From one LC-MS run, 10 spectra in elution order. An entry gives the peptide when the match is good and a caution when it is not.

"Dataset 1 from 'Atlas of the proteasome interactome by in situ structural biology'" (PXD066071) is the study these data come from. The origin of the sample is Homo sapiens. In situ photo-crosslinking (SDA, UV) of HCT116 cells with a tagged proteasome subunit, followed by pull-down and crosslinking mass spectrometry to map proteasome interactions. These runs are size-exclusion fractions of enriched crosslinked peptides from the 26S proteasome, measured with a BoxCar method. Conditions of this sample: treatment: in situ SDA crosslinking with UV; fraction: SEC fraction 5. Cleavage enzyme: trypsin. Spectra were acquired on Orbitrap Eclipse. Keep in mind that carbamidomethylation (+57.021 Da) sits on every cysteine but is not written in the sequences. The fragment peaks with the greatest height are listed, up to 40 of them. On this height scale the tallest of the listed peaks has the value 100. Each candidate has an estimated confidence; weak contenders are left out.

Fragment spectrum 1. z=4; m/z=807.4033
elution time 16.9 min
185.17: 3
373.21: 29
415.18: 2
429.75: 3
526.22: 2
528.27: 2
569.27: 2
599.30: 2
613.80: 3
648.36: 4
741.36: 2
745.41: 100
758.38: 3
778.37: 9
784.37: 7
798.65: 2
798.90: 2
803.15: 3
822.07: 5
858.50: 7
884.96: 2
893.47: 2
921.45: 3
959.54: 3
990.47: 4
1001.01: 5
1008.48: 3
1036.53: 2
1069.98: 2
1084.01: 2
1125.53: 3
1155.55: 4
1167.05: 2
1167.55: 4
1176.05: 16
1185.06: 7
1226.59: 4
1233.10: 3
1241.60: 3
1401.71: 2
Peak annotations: 648.36 is y6+, 745.41 is y7+, 373.21 is y7++, 858.50 is y8+, 429.75 is y8++, 959.54 is y9+, 1401.71 is y13+, 893.47 is y16++, 1001.01 is y18++, 1036.53 is y19++, 758.38 is b7+, 921.45 is b8+, 1008.48 is b9+, 1155.55 is b10+, 1226.59 is b11+, 1084.01 is b19++, 1185.06 is b21++, 1241.60 is b22++, 884.96 is y16-NH3++, 741.36 is b7-NH3+, 990.47 is b9-H2O+, 1125.53 is b20-H2O++, 1176.05 is b21-H2O++, 1233.10 is b22-NH3++, 185.17 is a2+, 803.15 is precursor-NH3++++, 415.18 is internal PSTE, 528.27 is internal PSTEL, 599.30 is internal PSTELA
Assignment: VLGPNNYYSFASQQQKPEDTTIPSTELAK
Confidence: fairly confident, 90%
Modifications: none
Calculated mass: 3225.5830 Da

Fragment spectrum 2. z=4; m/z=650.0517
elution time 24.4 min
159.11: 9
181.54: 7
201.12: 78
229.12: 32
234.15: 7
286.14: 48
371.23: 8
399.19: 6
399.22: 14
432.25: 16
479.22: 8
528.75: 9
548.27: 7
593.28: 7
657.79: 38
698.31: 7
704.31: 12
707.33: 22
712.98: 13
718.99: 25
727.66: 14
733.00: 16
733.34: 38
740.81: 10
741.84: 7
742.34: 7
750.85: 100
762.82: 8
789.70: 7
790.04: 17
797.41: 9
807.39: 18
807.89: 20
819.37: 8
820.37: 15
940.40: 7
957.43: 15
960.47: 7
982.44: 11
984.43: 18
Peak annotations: 234.15 is y2+, 432.25 is y4+, 820.37 is y8+, 957.43 is y9+, 479.22 is y9++, 528.75 is y10++, 593.28 is y11++, 657.79 is y12++, 707.33 is y13++, 750.85 is y14++, 807.39 is y15++, 229.12 is b2+, 286.14 is b3+, 399.22 is b4+, 984.43 is b9+, 940.40 is y9-NH3+, 741.84 is y14-H2O++, 201.12 is a2+, 371.23 is a4+, 742.34 is y14-H2O++ isotope, 807.89 is y15++ isotope
Assignment: DLGLPTEAYISVEEVHDDGTPTSK + an aluminium ion in place of three protons (+23.958 Da) (site open)
Confidence: fairly confident, 90%

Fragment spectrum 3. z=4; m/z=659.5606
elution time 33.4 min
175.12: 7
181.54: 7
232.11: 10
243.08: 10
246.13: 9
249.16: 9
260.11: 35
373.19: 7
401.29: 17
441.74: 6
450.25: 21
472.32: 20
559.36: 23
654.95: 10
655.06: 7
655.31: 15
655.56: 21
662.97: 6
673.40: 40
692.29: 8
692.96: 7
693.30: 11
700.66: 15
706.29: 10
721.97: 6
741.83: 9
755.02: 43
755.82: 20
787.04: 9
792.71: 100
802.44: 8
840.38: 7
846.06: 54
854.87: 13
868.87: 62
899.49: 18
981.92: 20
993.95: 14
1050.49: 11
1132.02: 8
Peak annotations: 175.12 is y1+, 401.29 is y3+, 472.32 is y4+, 559.36 is y5+, 673.40 is y6+, 802.44 is y7+, 899.49 is y8+, 450.25 is y8++, 993.95 is y17++, 1050.49 is y18++, 1132.02 is y19++, 260.11 is b2+, 373.19 is b3+, 441.74 is y8-NH3++, 232.11 is a2+, 655.06 is precursor-H2O++++, 655.31 is precursor-NH3++++, 655.56 is precursor-NH3++++ isotope
Assignment: VCLYLTSCVNYVPEPENSALLR with a calcium ion in place of two protons (+37.947 Da); the site is not settled
Confidence: fairly confident, 90%

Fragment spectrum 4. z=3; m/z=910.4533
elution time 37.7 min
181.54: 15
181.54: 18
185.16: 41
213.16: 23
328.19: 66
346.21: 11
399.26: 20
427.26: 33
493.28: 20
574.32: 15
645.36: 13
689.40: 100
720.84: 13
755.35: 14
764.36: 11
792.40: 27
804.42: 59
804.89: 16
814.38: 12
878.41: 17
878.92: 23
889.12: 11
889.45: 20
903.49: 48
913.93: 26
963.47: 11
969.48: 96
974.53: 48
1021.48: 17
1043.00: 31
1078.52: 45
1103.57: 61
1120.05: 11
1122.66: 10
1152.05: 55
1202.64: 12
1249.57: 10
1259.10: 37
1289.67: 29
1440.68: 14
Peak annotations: nothing assigned
Assignment: unassigned

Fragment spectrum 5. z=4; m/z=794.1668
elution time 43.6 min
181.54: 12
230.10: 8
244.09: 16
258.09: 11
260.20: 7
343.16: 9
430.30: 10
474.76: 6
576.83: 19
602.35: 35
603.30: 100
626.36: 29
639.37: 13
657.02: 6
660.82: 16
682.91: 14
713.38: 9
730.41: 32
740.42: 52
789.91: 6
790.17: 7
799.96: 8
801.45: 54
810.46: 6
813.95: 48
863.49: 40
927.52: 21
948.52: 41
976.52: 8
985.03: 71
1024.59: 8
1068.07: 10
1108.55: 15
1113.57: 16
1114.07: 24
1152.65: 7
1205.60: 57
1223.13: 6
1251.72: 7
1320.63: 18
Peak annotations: 260.20 is y2+, 430.30 is y4+, 602.35 is y6+, 730.41 is y7+, 801.45 is y8+, 948.52 is y9+, 474.76 is y9++, 1108.55 is y10+, 1205.60 is y11+, 603.30 is y11++, 1320.63 is y12+, 660.82 is y12++, 810.46 is b6+, 1024.59 is b8+, 1152.65 is b9+, 576.83 is b9++, 1251.72 is b10+, 626.36 is b10++, 682.91 is b11++, 740.42 is b12++, 813.95 is b13++, 863.49 is b14++, 927.52 is b15++, 985.03 is b16++, 657.02 is b16+++, 1113.57 is b18++, 713.38 is y7-NH3+, 976.52 is b16-NH3++, 789.91 is precursor-NH3++++, 230.10 is internal PC-CO, 244.09 is internal QD, 258.09 is internal PC, 343.16 is internal VQD, 790.17 is precursor-NH3++++ isotope, 1114.07 is b18++ isotope
Assignment: KLW[Trp->Kynurenin]HQLTLQVLDFVQDPCFAQGDGLIK
Confidence: leaning, 80%

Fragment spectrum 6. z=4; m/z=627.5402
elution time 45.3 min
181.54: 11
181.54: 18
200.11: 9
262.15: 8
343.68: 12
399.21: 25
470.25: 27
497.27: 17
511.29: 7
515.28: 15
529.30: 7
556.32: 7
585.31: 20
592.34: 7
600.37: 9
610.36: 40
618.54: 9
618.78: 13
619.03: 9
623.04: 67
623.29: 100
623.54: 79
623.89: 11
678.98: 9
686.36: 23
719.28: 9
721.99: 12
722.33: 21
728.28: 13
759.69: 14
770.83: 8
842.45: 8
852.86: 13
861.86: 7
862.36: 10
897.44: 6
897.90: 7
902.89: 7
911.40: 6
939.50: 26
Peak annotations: 262.15 is y2+, 399.21 is y3+, 200.11 is y3++, 585.31 is y5+, 686.36 is y6+, 343.68 is y6++, 842.45 is y8+, 939.50 is y9+, 470.25 is y9++, 721.99 is y19+++, 759.69 is y20+++, 623.04 is precursor-H2O++++, 623.29 is precursor-NH3++++, 623.54 is precursor-NH3++++ isotope, 722.33 is y19+++ isotope
Assignment: ETIEDVEEMLNNLPGVTSVHSR plus a calcium ion in place of two protons (+37.947 Da), site not determined
Confidence: tentative, 40%

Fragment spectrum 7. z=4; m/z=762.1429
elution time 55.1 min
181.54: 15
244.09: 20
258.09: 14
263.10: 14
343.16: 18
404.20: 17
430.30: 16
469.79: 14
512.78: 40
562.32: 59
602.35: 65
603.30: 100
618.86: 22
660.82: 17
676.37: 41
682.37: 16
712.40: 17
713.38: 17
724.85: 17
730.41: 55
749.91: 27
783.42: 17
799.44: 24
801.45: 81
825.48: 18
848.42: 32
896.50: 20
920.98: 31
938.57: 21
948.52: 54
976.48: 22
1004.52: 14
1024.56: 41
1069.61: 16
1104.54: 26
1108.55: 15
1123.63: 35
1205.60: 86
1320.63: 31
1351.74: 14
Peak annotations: 430.30 is y4+, 602.35 is y6+, 730.41 is y7+, 801.45 is y8+, 948.52 is y9+, 1108.55 is y10+, 1205.60 is y11+, 603.30 is y11++, 1320.63 is y12+, 660.82 is y12++, 724.85 is y13++, 682.37 is b5+, 783.42 is b6+, 896.50 is b7+, 1024.56 is b8+, 512.78 is b8++, 1123.63 is b9+, 562.32 is b9++, 618.86 is b10++, 1351.74 is b11+, 676.37 is b11++, 749.91 is b12++, 799.44 is b13++, 920.98 is b15++, 712.40 is y7-H2O+, 713.38 is y7-NH3+, 244.09 is internal QD, 258.09 is internal PC, 263.10 is internal DF, 343.16 is internal VQD
Assignment: LW[Trp->Kynurenin]HQLTLQVLDFVQDPCFAQGDGLIK
Confidence: fairly confident, 85%
Modifications: oxidation to kynurenine on W2
Calculated mass: 3044.5430 Da

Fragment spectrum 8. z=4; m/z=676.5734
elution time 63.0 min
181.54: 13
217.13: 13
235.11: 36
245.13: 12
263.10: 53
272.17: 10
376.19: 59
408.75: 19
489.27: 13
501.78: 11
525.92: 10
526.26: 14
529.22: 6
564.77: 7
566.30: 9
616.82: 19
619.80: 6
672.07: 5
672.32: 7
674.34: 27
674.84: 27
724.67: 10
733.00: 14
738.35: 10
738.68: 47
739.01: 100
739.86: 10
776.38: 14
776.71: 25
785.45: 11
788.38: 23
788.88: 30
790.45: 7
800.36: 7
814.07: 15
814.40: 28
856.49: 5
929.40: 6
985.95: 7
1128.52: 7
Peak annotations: 272.17 is y2+, 408.75 is y6++, 501.78 is y8++, 566.30 is y9++, 616.82 is y10++, 674.34 is y11++, 739.86 is y12++, 788.38 is y13++, 525.92 is y13+++, 929.40 is y15++, 985.95 is y16++, 739.01 is y18+++, 776.71 is y19+++, 263.10 is b2+, 376.19 is b3+, 489.27 is b4+, 1128.52 is b9+, 235.11 is a2+, 672.07 is precursor-H2O++++, 217.13 is internal PF-CO, 245.13 is internal PF, 526.26 is y13+++ isotope, 672.32 is precursor-H2O++++ isotope, 674.84 is y11++ isotope, 788.88 is y13++ isotope
Assignment: DFLLPFLEEPMDTEADLQFRPR and an aluminium ion in place of three protons (+23.958 Da), position not fixed by the fragments
Confidence: fairly confident, 90%

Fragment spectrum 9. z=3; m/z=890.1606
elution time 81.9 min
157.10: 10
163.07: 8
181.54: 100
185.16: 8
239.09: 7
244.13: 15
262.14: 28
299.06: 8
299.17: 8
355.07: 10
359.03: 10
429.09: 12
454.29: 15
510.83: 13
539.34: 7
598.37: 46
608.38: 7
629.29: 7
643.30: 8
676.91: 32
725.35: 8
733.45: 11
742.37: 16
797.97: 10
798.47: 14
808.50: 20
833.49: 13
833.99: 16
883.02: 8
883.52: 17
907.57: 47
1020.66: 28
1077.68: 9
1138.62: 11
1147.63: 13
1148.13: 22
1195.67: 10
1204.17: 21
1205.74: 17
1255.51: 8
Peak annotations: 163.07 is y2+, 262.14 is y3+, 598.37 is b5+, 808.50 is b7+, 907.57 is b8+, 454.29 is b8++, 1020.66 is b9+, 510.83 is b9++, 1077.68 is b10+, 539.34 is b10++, 1205.74 is b11+, 676.91 is b12++, 733.45 is b13++, 797.97 is b14++, 833.49 is b15++, 883.02 is b16++, 1147.63 is b21++, 1204.17 is b22++, 244.13 is y3-H2O+, 1138.62 is b21-H2O++, 1195.67 is b22-NH3++, 157.10 is internal VG, 299.17 is internal IGQ, 608.38 is internal PLVIGQ, 798.47 is b14++ isotope, 833.99 is b15++ isotope, 1148.13 is b21++ isotope
Assignment: RIQSIPLVIGQFLEAVDQNTAIVGS
Confidence: confident, 99%
Modifications: none
Calculated mass: 2667.4596 Da

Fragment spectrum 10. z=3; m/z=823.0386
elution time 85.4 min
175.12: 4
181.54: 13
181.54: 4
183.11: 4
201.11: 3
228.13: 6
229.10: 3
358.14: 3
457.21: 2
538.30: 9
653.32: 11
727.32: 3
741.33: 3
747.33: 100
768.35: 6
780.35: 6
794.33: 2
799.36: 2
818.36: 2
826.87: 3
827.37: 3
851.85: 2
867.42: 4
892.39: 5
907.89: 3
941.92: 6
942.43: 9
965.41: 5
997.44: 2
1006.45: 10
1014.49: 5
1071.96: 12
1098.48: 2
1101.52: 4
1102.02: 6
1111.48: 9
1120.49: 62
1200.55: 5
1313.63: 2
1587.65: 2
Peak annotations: nothing assigned
Assignment: no peptide assigned